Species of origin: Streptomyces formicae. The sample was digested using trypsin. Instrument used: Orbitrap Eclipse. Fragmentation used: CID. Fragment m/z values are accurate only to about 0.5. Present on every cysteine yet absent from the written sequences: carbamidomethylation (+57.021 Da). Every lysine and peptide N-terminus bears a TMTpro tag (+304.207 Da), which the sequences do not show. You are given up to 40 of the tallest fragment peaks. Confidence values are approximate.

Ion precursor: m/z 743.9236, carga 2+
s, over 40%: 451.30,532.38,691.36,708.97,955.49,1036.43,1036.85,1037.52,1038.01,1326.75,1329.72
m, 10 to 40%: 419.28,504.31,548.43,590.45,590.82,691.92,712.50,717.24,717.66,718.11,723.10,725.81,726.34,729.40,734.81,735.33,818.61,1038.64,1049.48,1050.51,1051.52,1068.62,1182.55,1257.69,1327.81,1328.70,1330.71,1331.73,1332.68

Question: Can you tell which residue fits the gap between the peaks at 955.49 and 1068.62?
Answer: The step is 113.13; leucine or isoleucine (L/I) has residue mass 113.08 and matches it.

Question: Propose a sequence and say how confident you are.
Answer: NLPEYDK (prob. 90%)

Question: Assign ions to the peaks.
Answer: 955.49 (y5), 532.38 (b2), 451.30 (y1), 1036.43 (b6), 735.33 (p-H2O++), 419.28 (b1), 729.40 (y3), 548.43 (y2-H2O), 1068.62 (y6), 1050.51 (y6-H2O), 504.31 (a2)

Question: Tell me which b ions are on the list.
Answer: b1, b2 and b6.